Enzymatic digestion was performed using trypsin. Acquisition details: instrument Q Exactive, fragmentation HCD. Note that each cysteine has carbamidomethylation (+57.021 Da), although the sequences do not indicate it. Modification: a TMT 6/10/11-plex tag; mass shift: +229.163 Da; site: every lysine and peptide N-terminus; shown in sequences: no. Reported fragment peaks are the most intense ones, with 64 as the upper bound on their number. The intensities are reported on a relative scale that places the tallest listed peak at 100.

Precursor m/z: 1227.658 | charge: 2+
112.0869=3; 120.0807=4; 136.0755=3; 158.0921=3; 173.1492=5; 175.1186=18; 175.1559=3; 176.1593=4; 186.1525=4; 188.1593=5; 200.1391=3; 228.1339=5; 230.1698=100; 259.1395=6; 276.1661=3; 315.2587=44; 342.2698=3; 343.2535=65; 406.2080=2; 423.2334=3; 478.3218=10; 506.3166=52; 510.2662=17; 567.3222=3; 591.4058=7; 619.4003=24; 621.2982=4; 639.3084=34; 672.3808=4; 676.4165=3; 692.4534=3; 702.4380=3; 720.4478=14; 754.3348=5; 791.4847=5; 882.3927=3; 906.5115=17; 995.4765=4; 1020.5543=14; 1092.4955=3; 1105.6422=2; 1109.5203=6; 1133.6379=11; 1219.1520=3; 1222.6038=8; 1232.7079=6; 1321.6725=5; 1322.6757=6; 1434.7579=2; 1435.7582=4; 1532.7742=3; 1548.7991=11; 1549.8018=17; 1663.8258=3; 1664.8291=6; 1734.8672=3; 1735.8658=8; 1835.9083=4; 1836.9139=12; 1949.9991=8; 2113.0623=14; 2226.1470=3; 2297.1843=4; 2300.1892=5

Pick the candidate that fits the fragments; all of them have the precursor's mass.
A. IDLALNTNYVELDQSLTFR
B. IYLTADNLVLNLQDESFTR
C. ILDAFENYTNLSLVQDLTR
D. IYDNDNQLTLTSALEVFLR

IYLTADNLVLNLQDESFTR (B). Matched fragment ions of the b and y series: 3 for A, 25 for B, 3 for C and 4 for D.

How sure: very strong
Peak labels: 112.0869: imm. R-NH3, 120.0807: imm. F, 136.0755: imm. Y, 158.0921: y1-NH3, 175.1186: y1, 200.1391: int NL-CO, 228.1339: int NL, 230.1698: intact tag, 259.1395: y2-NH3, 276.1661: y2, 315.2587: a1, 343.2535: b1, 406.2080: y3-NH3, 423.2334: y3, 478.3218: a2, 506.3166: b2, 510.2662: y4, 591.4058: a3, 619.4003: b3, 621.2982: y5-H2O, 639.3084: y5, 692.4534: a4, 702.4380: b4-H2O, 720.4478: b4, 754.3348: y6, 791.4847: b5, 882.3927: y7, 906.5115: b6, 995.4765: y8, 1020.5543: b7, 1092.4955: y9-NH3, 1105.6422: a8, 1109.5203: y9, 1133.6379: b8, 1219.1520: precursor-NH3^2+, 1222.6038: y10, 1232.7079: b9, 1321.6725: y11, 1322.6757: y11 13C, 1434.7579: y12, 1435.7582: y12 13C, 1548.7991: y13, 1549.8018: y13 13C, 1663.8258: y14, 1664.8291: y14 13C, 1734.8672: y15, 1835.9083: y16